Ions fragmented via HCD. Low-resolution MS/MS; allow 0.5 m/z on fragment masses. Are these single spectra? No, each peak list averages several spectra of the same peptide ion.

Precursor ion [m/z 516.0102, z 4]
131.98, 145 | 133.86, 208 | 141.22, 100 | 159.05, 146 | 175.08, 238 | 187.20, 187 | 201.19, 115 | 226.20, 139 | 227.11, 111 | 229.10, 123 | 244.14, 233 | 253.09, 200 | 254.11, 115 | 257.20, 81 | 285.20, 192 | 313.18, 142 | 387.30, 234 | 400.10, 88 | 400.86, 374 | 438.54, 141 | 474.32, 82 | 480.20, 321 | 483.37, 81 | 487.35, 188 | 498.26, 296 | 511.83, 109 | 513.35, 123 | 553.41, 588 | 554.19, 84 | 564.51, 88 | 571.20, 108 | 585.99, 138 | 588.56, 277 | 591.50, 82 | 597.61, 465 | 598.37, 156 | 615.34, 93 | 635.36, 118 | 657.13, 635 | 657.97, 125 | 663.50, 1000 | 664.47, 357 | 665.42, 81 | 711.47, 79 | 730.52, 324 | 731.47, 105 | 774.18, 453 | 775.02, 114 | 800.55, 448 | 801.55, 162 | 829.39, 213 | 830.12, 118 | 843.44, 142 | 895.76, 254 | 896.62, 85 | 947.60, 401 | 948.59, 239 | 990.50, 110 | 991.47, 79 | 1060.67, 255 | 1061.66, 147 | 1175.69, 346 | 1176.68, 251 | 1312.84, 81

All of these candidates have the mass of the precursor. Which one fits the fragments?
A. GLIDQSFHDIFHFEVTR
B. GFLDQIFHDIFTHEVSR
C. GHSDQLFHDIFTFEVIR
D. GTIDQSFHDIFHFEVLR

Choice D (GTIDQSFHDIFHFEVLR). Number of matched b and y ions: 5 for A, 4 for B, 6 for C and 21 for D.

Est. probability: 0.99
Peak labels:
- b2-H2O+, 141.22
- b2+, 159.05
- y1+, 175.08
- b4+ or y3+, 387.30
- y6++, 400.86
- y10+++, 438.54
- y7++, 474.32
- a5+ or y11+++, 487.35
- b5-NH3+, 498.26
- prec-H2O++++, 511.83
- y9++, 588.56
- y14+++, 597.61
- y15+++, 635.36
- y10++, 657.13
- y5+, 663.50
- y5+ isotope, 664.47
- y11++, 730.52
- y12++, 774.18
- y6+, 800.55
- y6+ isotope, 801.55
- y14++, 895.76
- y7+, 947.60
- y7+ isotope, 948.59
- y8+, 1060.67
- y8+ isotope, 1061.66
- y9+, 1175.69
- y9+ isotope, 1176.68
- y10+, 1312.84